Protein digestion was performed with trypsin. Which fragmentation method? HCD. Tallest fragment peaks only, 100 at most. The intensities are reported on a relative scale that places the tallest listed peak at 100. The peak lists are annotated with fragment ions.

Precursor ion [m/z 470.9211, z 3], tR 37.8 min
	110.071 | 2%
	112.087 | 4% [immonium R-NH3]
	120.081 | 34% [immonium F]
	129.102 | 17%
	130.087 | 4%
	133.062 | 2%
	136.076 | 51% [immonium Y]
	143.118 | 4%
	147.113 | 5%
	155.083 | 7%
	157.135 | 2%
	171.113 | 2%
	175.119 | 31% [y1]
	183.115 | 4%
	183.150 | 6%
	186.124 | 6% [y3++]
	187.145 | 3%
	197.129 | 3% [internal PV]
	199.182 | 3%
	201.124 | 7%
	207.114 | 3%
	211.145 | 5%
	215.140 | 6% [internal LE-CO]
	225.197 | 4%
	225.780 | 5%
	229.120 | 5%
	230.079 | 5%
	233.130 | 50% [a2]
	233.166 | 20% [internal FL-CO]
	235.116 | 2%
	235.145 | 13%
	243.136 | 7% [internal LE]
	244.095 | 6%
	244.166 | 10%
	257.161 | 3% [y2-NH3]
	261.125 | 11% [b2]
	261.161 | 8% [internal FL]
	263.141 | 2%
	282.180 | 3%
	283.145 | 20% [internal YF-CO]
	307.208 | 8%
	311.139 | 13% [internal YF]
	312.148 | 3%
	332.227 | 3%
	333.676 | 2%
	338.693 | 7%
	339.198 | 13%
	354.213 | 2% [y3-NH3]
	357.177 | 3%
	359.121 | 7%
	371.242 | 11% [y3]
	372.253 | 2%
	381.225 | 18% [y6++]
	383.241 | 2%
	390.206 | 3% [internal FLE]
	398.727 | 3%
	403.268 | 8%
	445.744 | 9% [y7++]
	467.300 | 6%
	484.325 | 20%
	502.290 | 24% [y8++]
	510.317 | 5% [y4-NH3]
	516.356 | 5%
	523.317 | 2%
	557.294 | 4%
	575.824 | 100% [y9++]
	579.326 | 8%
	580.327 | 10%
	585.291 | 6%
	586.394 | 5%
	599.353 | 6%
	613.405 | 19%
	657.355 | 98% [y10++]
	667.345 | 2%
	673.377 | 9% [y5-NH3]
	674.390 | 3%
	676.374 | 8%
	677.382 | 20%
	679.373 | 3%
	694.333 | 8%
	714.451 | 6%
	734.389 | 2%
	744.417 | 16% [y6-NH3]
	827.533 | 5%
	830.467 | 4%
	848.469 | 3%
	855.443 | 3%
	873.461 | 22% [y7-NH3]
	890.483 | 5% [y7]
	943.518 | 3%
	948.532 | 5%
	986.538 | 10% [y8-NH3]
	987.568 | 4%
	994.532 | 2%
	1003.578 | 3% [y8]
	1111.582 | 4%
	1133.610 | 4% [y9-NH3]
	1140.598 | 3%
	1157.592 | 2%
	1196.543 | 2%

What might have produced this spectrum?
PYFLEAYRPVR
Estimated confidence: 99%

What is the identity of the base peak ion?
What appears at m/z 575.824 is y9++, namely the last 9 residues (FLEAYRPVR), charge 2+.